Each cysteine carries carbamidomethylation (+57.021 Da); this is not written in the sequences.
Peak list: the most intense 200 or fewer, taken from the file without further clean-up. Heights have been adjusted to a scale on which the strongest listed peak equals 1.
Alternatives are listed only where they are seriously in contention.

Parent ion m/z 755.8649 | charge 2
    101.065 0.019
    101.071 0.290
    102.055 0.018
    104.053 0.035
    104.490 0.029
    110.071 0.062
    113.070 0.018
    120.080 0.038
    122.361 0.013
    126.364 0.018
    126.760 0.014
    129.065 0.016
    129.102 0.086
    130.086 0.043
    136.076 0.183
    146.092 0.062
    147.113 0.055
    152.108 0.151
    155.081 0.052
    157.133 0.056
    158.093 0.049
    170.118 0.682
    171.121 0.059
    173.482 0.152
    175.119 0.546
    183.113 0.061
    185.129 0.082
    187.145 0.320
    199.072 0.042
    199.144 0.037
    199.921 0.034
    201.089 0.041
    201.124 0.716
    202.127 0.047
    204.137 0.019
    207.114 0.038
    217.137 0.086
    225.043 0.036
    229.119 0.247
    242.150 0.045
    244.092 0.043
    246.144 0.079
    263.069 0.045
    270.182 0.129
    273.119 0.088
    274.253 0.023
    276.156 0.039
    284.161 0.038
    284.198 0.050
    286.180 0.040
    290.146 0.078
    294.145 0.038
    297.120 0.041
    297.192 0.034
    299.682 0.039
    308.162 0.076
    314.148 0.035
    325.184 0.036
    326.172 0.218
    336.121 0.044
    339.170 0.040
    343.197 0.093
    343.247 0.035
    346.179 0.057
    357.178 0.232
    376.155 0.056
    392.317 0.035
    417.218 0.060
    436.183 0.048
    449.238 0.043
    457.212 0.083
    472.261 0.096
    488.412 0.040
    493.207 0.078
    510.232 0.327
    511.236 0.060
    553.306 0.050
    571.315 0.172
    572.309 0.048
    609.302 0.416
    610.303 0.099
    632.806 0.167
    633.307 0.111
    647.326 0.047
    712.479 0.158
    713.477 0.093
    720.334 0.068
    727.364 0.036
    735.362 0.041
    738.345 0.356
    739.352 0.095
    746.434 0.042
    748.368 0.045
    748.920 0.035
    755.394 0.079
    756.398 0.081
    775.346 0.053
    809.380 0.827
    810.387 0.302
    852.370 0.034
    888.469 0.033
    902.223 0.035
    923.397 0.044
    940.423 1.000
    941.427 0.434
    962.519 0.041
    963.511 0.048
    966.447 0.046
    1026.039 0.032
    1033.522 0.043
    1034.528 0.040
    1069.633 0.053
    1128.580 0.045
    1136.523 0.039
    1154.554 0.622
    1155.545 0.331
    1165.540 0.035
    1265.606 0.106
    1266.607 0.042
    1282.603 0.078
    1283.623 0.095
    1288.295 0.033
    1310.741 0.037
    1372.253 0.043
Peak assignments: 175.119: y1, 290.146: y2, 510.232: y4, 609.302: y5, 738.345: y6, 809.380: y7, 940.423: y8, 1154.554: y9, 1282.603: y10, 229.119: b2, 357.178: b3, 571.315: b4, 158.093: y1-17, 273.119: y2-17, 436.183: y3-17, 493.207: y4-17, 720.334: y6-18, 923.397: y8-17, 632.806: y10-18(2+), 339.170: b3-18, 553.306: b4-18, 201.124: a2, 201.089: internal AE, 242.150: internal LQ, 336.121: internal GYD, 343.197: internal QK(+86.04), 346.179: internal K(+86.04)M, 417.218: internal K(+86.04)MA, 101.071: Imm-Q, 102.055: Imm-E, 104.053: Imm-M, 136.076: Imm-Y, 202.127: a2 isotope, 511.236: y4 isotope, 610.303: y5 isotope, 633.307: y10-18(2+) isotope, 739.352: y6 isotope, 810.387: y7 isotope, 941.427: y8 isotope
Sequence: DLQK(+86.04)MAEVGYDR
Posterior probability: 0.90
Modifications: hydroxyisobutyrylation on K4; Formula: C64H103N17O23S; Error: +1.3 ppm; Matched intensity: 59%; Cleavages seen: 9 of 11; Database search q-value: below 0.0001

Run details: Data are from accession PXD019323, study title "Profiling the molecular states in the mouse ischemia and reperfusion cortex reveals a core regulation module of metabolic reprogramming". The sample derives from Mus musculus. Peptides were produced with trypsin as the protease. Instrument and fragmentation method: Q Exactive Plus, HCD.